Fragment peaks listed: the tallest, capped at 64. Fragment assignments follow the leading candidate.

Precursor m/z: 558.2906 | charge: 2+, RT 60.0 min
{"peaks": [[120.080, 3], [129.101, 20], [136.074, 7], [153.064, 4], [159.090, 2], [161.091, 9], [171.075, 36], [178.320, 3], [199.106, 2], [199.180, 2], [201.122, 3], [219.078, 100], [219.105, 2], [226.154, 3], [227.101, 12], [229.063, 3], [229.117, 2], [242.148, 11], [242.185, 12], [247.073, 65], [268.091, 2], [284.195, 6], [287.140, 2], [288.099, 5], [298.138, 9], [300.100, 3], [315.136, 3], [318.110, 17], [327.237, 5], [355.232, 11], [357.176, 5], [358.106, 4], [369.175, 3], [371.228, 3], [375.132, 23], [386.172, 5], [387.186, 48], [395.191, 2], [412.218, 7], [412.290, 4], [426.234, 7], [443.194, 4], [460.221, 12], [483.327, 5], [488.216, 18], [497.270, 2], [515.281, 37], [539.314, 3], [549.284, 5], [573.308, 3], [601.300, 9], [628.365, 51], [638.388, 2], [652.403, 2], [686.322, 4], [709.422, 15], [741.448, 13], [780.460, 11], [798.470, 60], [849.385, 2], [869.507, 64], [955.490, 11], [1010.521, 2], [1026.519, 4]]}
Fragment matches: [(219.08, "a2"), (247.07, "b2"), (869.51, "y9"), (798.47, "y8"), (628.37, "y6"), (387.19, "y4"), (515.28, "y5"), (375.13, "b4"), (488.22, "b5"), (318.11, "b3"), (741.45, "y7"), (227.10, "int. PE"), (242.19, "int. LK"), (460.22, "a5"), (780.46, "y8-H2O"), (355.23, "int. AGLL"), (242.15, "int. AGL"), (955.49, "b9"), (161.09, "y2"), (298.14, "int. PEA"), (601.30, "b6"), (426.23, "int. KPEA"), (284.20, "int. GLL"), (549.28, "precursor-H2O^2"), (1026.52, "b10"), (412.29, "int. GLLK"), (573.31, "a6"), (229.06, "b2-H2O"), (300.10, "b3-H2O"), (369.18, "y4-H2O"), (371.23, "y7^2"), (226.15, "int. KP"), (497.27, "y5-H2O"), (199.11, "int. PE-CO")]
Sequence: DMAGLLKPEAA, probability 99%
Modified residues: none
Theoretical neutral mass: 1114.5692 Da
Matched intensity: 80%
Specificity: one end was not made by the enzyme
Order not shown by the fragments: D1-M2, P8-E9

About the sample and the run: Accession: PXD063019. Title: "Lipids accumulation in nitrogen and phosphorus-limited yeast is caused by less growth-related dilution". Species in the dataset: Yarrowia lipolytica and Rhodotorula toruloides. Recorded for this sample: strain: IFO0880; material: cells; method: label-free data-dependent acquisition, Orbitrap Fusion Lumos. Digest: trypsin. Ion dissociation was performed by HCD.